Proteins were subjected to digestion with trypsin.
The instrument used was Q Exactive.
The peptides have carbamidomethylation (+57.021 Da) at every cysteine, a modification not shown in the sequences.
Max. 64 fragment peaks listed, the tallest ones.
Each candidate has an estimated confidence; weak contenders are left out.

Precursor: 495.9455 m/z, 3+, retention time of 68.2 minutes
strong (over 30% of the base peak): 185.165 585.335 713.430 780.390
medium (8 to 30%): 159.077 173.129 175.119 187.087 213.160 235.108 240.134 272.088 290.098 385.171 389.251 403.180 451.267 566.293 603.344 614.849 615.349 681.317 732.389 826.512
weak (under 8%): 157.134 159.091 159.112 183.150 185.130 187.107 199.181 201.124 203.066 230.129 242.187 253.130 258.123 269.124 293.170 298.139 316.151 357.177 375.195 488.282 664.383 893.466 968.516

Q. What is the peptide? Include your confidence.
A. GTVSDSLIKPLAER
Est. probability: 0.99

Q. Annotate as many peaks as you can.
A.
ion	m/z
b2	159.077
y1	175.119
b3-H2O	240.134
internal-SDS-H2O	272.088
internal-SDS	290.098
y5²⁺	293.170
internal-DSL-H2O	298.139
internal-DSL	316.151
y3	375.195
internal-TVSD	403.180
y4	488.282
y5	585.335
y11²⁺	614.849
y11²⁺ iso1	615.349
y12²⁺	664.383
y6	713.430
y7	826.512